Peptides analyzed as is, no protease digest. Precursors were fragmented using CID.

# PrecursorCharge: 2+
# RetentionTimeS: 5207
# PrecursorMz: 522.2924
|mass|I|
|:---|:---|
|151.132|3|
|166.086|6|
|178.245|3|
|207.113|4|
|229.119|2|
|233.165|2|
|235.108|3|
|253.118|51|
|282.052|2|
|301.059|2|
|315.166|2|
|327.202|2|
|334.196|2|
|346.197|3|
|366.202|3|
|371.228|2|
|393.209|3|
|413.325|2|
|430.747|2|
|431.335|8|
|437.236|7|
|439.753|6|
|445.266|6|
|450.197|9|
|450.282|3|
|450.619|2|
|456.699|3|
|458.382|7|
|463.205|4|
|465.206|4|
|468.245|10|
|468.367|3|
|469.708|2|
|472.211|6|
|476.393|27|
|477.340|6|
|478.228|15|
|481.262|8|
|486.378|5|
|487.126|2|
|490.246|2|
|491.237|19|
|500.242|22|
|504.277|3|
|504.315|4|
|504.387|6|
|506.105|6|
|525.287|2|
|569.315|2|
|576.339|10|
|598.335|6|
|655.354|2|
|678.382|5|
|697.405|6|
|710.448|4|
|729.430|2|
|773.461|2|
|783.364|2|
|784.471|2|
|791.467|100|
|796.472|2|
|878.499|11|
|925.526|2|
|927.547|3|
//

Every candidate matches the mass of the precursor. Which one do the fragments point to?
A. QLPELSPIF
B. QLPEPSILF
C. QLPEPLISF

Which one? C, QLPEPLISF. Matches (b and y ions) = 4 for A, 4 for B and 8 for C.

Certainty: 99%
Interpreted peaks:
| m/z | ion |
|---|---|
| 791.467 | b7 |
| 253.118 | y2 |
| 878.499 | b8 |
| 576.339 | y5 |
| 468.245 | b4 |
| 166.086 | y1 |
| 678.382 | b6 |
| 366.202 | y3 |
| 235.108 | y2-18 |
| 773.461 | b7-18 |
Likely also present: ALQWVVVEV, 2+, precursor 521.80. Ions: y3 346.197, y4 445.266, b5 598.335, b6 697.405, b7 796.472